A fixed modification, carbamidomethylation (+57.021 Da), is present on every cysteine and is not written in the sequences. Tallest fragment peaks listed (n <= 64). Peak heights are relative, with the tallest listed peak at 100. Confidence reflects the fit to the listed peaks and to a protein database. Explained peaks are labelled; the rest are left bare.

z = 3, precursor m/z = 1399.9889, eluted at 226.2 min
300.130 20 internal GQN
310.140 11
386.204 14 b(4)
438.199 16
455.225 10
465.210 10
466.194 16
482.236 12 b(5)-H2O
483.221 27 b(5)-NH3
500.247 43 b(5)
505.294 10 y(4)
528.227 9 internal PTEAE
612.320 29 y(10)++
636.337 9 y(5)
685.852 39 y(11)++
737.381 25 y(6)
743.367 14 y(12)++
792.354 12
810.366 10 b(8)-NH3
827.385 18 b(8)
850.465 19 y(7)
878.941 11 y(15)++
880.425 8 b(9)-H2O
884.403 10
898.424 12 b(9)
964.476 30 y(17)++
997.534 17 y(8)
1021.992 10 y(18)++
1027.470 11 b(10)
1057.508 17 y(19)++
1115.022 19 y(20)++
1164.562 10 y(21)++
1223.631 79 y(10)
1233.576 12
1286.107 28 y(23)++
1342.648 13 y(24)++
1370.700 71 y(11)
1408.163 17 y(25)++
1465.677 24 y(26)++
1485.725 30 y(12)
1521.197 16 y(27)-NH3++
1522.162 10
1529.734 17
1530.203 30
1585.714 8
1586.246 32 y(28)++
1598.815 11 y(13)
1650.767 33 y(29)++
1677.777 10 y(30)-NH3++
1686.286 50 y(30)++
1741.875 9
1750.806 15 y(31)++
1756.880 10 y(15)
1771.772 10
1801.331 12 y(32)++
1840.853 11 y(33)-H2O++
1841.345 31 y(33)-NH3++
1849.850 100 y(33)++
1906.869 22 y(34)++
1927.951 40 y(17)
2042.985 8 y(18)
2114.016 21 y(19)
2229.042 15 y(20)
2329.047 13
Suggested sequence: SLGQNPTEAELQDMINEVDADGNGTIDFPEFLTMMARK - 0.99
Chemical formula: C178H281N47O64S3; Theoretical neutral mass: 4196.9341 Da; Matched intensity: 86%; Bond coverage: 26 of 37; Neutral mass: 4196.945 Da; Residues whose order the peaks leave open: S1-Q4, L11-Q12, N16-E17, G22-N23, G24-T25, P29-E30, M35-K38

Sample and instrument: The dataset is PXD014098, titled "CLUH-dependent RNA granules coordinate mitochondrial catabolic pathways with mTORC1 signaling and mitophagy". This one is from Mus musculus. Experimental condition: material: primary hepatocytes; genotype: liver-specific Cluh knockout. Enzymatic digestion was performed using trypsin. For these measurements the instrument was Q Exactive and fragmentation was done by HCD.